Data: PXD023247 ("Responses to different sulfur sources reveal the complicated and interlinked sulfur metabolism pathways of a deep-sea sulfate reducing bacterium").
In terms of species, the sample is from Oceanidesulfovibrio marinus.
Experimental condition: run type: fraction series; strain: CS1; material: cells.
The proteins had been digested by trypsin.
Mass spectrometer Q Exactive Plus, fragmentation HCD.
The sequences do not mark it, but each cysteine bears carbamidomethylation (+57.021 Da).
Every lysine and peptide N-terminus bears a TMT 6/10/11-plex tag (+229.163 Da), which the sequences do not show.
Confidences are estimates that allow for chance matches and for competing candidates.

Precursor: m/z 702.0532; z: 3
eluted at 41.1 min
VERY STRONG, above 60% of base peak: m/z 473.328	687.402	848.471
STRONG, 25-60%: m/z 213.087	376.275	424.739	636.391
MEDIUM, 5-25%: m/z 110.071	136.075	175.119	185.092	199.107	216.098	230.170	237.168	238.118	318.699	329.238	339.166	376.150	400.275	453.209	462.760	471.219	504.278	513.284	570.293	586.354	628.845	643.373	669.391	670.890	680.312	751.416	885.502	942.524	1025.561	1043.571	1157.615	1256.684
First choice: VAWTPTGTNVPDYPK, 99%
Elemental formula: C92[13C]8H152N20[15N]2O27
Monoisotopic mass: 2103.1406 Da
Error: -1.4 ppm
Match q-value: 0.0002
Measured neutral mass: 2103.138 Da
Fragment matches: Imm-Y 136.075, int(PD-CO) 185.092, int(TP) 199.107, int(PD) 213.087, int(TN) 216.098, cleaved tag 230.170, y2²⁺ 237.168, y3²⁺ 318.699, b1 329.238, int(PDY) 376.150, y1 376.275, b2 400.275, y5²⁺ 424.739, int(PTGTN) 471.219, y2 473.328, b3 586.354, y3 636.391, b4-H2O 669.391, b4 687.402, y4 751.416, y5 848.471, b6 885.502, b7 942.524, b8-H2O 1025.561, b8 1043.571, b9 1157.615, b10 1256.684